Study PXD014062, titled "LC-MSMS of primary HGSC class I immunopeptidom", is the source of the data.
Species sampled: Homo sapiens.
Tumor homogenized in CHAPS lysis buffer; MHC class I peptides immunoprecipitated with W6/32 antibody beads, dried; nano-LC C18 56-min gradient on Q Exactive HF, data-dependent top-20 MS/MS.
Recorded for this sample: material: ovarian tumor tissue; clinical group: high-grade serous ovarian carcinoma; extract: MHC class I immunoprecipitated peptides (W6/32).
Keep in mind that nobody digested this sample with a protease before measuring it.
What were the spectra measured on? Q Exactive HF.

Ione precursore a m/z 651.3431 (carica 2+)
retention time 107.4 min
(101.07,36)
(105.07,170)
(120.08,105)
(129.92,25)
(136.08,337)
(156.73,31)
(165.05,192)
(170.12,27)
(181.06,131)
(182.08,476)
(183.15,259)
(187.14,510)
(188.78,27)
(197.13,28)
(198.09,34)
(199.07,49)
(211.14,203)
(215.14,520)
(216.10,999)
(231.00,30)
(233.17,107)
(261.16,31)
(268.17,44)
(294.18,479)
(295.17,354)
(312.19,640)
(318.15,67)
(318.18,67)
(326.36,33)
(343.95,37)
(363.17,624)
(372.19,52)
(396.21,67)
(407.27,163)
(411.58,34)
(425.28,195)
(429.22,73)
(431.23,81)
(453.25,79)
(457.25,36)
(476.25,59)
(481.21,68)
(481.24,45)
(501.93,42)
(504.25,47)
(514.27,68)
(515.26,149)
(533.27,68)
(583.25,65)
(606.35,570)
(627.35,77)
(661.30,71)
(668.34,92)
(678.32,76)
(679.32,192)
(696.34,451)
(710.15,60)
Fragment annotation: 182.08 = y(1) +Y, 295.17 = y(2) +L, 396.21 = y(3) +T, 606.35 = y(5) +PI, 216.10 = b(2) +SQ, 363.17 = b(3) +F, 476.25 = b(4) +I, 533.27 = b(5) +G, 696.34 = b(6) +Y, 198.09 = b(2)-H2O, 199.07 = b(2)-NH3, 515.26 = b(5)-H2O, 678.32 = b(6)-H2O, 668.34 = a(6), 183.15 = int. PI-CO, 187.14 = int. IT-CO, 197.13 = int. IT-H2O, 211.14 = int. PI, 215.14 = int. IT, 233.17 = int. FI-CO, 261.16 = int. FI, 294.18 = int. PIT-H2O, 312.19 = int. PIT, 318.15 = int. GYP, 318.18 = int. FIG, 425.28 = int. PITL, 431.23 = int. IGYP, 481.24 = int. FIGY, 101.07 = Q immonium, 120.08 = F immonium, 136.08 = Y immonium
ID: SQFIGYPITLY
Match confidence: 0.75
Other contenders: SQFLGYPITLY - 0.20
The sequence fits with Ile and with Leu.
Measured neutral mass: 1300.672 Da